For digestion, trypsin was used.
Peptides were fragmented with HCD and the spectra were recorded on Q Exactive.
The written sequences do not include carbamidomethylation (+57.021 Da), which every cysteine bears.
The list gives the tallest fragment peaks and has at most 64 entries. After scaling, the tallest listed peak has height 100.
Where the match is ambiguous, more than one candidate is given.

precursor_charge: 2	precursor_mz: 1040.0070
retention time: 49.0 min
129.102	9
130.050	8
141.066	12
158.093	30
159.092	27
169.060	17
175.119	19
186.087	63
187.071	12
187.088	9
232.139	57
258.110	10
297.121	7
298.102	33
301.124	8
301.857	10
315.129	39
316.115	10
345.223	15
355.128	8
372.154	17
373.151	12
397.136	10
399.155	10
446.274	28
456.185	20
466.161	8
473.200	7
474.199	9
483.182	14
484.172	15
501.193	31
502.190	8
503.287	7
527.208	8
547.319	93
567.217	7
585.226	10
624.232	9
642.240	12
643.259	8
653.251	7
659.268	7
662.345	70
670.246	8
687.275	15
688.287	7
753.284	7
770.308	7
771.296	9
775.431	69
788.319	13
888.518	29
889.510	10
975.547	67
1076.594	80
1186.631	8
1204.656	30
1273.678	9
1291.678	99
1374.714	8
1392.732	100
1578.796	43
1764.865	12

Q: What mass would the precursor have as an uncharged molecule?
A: Take the m/z, subtract 1.00728, multiply what remains by 2, and you get 2077.999 Da.

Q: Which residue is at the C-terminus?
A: That is arginine (R).

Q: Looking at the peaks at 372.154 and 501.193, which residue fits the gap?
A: The spacing comes out at 129.039. That corresponds to glutamate (E), residue mass 129.043.

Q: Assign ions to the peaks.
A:
m/z 175.12: y1 +R
m/z 232.14: y2 +G
m/z 345.22: y3 +I
m/z 446.27: y4 +T
m/z 547.32: y5 +T
m/z 662.35: y6 +D
m/z 775.43: y7 +I
m/z 888.52: y8 +I
m/z 975.55: y9 +S
m/z 1076.59: y10 +T
m/z 1204.66: y11 +Q
m/z 1291.68: y12 +S
m/z 1392.73: y13 +T
m/z 1578.80: y14 +W
m/z 1764.87: y16 +GE
m/z 186.09: b2 +NA
m/z 315.13: b3 +E
m/z 372.15: b4 +G
m/z 501.19: b5 +E
m/z 687.28: b6 +W
m/z 788.32: b7 +T
m/z 1186.63: y11-H2O
m/z 1273.68: y12-H2O
m/z 1374.71: y13-H2O
m/z 169.06: b2-NH3
m/z 297.12: b3-H2O
m/z 298.10: b3-NH3
m/z 355.13: b4-NH3
m/z 483.18: b5-H2O
m/z 484.17: b5-NH3
m/z 670.25: b6-NH3
m/z 770.31: b7-H2O
m/z 771.30: b7-NH3
m/z 158.09: a2
m/z 473.20: a5
m/z 187.07: internal EG
m/z 258.11: internal AEG
m/z 316.12: internal EGE
m/z 373.15: internal GEW
m/z 474.20: internal GEWT
m/z 502.19: internal EGEW
m/z 159.09: Imm-W
m/z 187.09: b2 isotope

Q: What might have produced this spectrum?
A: NAEGEWTSQTSIIDTTIGR
Confidence: confident, 99%